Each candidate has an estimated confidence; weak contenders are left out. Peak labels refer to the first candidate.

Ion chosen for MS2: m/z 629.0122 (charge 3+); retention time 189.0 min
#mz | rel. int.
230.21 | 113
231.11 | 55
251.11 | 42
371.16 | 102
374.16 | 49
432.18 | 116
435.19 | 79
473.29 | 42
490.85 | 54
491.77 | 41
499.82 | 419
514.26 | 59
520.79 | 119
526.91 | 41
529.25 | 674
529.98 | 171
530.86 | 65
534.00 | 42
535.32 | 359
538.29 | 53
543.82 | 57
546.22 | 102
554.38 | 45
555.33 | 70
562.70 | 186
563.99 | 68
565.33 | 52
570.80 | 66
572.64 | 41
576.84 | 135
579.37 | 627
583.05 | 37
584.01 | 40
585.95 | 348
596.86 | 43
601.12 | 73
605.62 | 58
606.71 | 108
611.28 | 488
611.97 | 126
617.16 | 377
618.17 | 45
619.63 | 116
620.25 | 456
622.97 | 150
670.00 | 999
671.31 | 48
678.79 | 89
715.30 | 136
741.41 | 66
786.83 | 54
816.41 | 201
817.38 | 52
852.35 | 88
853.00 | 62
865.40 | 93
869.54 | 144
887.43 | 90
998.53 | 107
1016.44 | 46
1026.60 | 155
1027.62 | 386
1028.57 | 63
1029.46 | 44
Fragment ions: 432.18 = y3; 529.25 = y4; 715.30 = y6; 816.41 = y7; 887.43 = y8; 1016.44 = y9; 555.33 = b3; 741.41 = b5; 371.16 = b5(2+); 869.54 = b6; 998.53 = b7; 499.82 = b7(2+); 535.32 = b8(2+); 585.95 = b9(2+); 678.79 = b11(2+); 852.35 = b14(2+); 490.85 = b7-H2O(2+); 576.84 = b9-H2O(2+); 620.25 = b10-H2O(2+); 670.00 = b11-H2O(2+); 622.97 = precursor-H2O(3+); 817.38 = y7 isotope
Putative peptide: (tmt)-IIVDAQEATSVPHIY [0.99]
Formula: C83[13C]4H138N19[15N]O26 | Theoretical neutral mass: 1884.0196 Da | Bond coverage: 9 of 14 | Species: Rattus norvegicus | Peptide ends: one end was not made by the enzyme | Residues whose order the peaks leave open: I1-V3, D4-A5, S10-V11, H13-I14

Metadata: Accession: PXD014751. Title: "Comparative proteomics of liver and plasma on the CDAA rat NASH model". The sample comes from Rattus norvegicus. The sample: strain: Han Wistar (RjHan:WI); time: 12 weeks on diet; diet: CDAA and CSAA animals mixed in one TMT plex. The enzyme used for digestion was trypsin. Note that the data were acquired on Orbitrap Fusion Lumos with CID fragmentation. Fragment masses are of low resolution, good to about 0.5 m/z.